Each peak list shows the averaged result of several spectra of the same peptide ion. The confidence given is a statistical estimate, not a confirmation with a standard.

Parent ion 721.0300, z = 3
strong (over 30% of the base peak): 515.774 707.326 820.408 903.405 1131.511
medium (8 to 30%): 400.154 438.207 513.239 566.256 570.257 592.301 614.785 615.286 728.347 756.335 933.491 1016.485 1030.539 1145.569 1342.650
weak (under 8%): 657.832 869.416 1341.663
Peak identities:
  592.30 y5
  707.33 y6
  820.41 y7
  933.49 y8
  1030.54 y9
  515.77 y9²⁺
  1145.57 y10
  400.15 b3
  513.24 b4
  570.26 b5
  756.34 b6
  903.41 b7
  1016.49 b8
  1131.51 b9
  566.26 b9²⁺
  614.79 b10²⁺
  728.35 a6
  615.29 b10²⁺ iso1
First choice: DFHIGWFLDPLIN[+0.9840]GQYPK - near certain
Elemental formula: C105H145N23O27
Theoretical neutral mass: 2160.0680 Da
Backbone bonds with an ion: 11 of 17

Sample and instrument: The biological material was derived from Zea mays. Fragmentation technique: CID.